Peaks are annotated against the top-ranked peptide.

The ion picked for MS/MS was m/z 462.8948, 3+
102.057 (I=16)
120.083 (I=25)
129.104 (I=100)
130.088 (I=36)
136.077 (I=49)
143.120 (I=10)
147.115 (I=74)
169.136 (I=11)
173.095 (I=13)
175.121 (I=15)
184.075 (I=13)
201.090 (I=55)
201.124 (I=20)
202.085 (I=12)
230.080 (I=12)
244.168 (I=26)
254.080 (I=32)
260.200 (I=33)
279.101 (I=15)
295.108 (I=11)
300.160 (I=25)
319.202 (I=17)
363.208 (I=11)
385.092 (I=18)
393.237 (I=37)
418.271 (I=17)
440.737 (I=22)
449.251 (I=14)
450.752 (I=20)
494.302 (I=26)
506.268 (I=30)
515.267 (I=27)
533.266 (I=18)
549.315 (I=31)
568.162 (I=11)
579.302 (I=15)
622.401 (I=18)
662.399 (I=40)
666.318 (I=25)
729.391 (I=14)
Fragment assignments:
y1 +K: 147.115
y2 +L: 260.200
y4 +AY: 494.302
y5 +K: 622.401
y6^2 +Y: 393.237
y7^2 +D: 450.752
y8^2 +E: 515.267
y10^2 +GA: 579.302
b2 +ND: 230.080
y1-H2O: 129.104
y1-NH3: 130.088
y8-H2O^2: 506.268
a2: 202.085
internal YKA: 363.208
E immonium: 102.057
Y immonium: 136.077
Call: NDGAEDYKAYLK [0.99]
Mods: none
Elemental formula: C61H91N15O22
Mass error: +11.7 ppm
Matched intensity: 51%
Bonds covered: 8 of 11
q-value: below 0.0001

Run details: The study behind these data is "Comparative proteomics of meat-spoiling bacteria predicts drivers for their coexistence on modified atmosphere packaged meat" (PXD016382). The sample: material: bacterial cells; medium: meat simulation medium; time: exponential growth phase. The proteins had been digested by trypsin. Fragmentation: HCD; instrument: Q Exactive HF-X.